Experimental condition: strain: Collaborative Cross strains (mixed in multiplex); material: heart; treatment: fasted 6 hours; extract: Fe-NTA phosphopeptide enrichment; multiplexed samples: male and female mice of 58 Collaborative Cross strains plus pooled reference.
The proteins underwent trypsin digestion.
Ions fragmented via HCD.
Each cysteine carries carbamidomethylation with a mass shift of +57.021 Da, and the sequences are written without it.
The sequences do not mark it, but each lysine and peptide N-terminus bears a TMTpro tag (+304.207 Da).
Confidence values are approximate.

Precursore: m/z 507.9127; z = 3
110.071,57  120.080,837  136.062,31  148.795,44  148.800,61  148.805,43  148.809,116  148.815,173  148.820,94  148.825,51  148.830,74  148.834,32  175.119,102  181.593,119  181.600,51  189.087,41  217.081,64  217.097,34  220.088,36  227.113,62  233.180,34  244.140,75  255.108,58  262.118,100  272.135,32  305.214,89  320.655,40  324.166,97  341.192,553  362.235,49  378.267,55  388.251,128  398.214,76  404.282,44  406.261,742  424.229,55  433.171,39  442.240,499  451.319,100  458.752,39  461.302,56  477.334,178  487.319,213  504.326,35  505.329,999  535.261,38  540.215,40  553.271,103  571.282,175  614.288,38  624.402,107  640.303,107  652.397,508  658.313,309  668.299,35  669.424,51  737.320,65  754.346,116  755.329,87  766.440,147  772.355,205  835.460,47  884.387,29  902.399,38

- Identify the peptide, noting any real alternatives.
  #1 TVFNSETPS[+79.9663]R (99%)

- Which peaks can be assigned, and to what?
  {"175.119": "y1 +R", "220.088": "y3++ +PS[+79.9663]", "540.215": "y4 +T", "406.261": "b1 +T", "505.329": "b2 +V", "652.397": "b3 +F", "766.440": "b4 +N", "244.140": "y2-H3PO4", "341.192": "y3-H3PO4", "442.240": "y4-H3PO4", "571.282": "y5-H3PO4", "658.313": "y6-H3PO4", "772.355": "y7-H3PO4", "487.319": "b2-H2O", "835.460": "b5-H2O", "378.267": "a1", "477.334": "a2", "624.402": "a3", "189.087": "int(SE-CO)", "217.081": "int(SE)", "262.118": "int(FN)", "120.080": "immonium F", "305.214": "tag ion"}